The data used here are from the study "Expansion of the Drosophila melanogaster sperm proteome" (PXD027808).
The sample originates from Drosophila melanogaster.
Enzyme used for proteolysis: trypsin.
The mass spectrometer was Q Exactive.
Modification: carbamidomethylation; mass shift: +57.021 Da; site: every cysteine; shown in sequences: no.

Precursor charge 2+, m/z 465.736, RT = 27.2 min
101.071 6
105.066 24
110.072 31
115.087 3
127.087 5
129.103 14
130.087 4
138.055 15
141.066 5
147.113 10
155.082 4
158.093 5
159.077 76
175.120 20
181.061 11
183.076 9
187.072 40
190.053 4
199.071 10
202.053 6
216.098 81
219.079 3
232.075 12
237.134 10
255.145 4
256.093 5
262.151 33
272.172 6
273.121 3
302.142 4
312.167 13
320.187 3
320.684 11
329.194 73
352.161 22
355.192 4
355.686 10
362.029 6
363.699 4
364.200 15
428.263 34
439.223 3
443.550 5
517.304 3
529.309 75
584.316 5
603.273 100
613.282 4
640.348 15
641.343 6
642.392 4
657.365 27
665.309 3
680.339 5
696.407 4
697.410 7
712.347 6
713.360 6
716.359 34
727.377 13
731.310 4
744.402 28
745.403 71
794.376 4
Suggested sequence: DASQTVGPR (confidence 0.99)
Molecular formula: C37H63N13O15
Monoisotopic mass: 929.4567 Da
Matched intensity: 49%
Bond coverage: 7 of 8
Taxon: Drosophila melanogaster
Observed mass: 929.457 Da
Peak identities: 101.07 [imm(Q)] | 127.09 [internal-GP-CO] | 155.08 [internal-GP] | 158.09 [y1-NH3] | 159.08 [a2] | 175.12 [y1] | 187.07 [b2] | 216.10 [internal-SQ] | 255.15 [y2-NH3] | 256.09 [b3-H2O] | 272.17 [y2] | 312.17 [y3-NH3] | 329.19 [y3] | 363.70 [y7-H2O(2+)] | 428.26 [y4] | 529.31 [y5] | 640.35 [y6-NH3] | 657.37 [y6] | 727.38 [y7-NH3] | 744.40 [y7]